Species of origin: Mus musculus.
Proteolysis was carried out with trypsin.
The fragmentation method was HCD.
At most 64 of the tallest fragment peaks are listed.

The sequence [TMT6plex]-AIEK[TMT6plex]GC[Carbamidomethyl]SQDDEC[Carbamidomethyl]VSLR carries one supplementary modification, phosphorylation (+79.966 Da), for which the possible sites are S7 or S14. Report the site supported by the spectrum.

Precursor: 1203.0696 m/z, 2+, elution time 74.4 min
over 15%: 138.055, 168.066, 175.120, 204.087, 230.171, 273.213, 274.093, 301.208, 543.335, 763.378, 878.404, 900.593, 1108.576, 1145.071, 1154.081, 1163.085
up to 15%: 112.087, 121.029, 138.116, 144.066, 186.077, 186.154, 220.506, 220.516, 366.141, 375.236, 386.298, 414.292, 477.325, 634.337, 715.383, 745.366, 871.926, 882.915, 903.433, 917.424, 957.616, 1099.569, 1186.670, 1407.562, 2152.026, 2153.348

The modification is on S7: [TMT6plex]-AIEK[TMT6plex]GC[Carbamidomethyl]S[Phospho]QDDEC[Carbamidomethyl]VSLR. Compatible with y5 at 634.337, y6 at 763.378 and y7 at 878.404: S7. Not compatible: S14.

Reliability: 0.99
Identified fragments: 112.087: imm R-NH3, 175.120: y1, 230.171: whole tag, 273.213: a1, 301.208: b1, 375.236: y3, 386.298: a2, 414.292: b2, 543.335: b3, 634.337: y5, 715.383: b9-H3PO4++, 745.366: y6-H2O, 763.378: y6, 878.404: y7, 882.915: y13-H3PO4++, 900.593: b4, 917.424: b12-H3PO4++, 957.616: b5, 1154.081: precursor-H3PO4++, 1186.670: b7-H3PO4, 1407.562: y12-H3PO4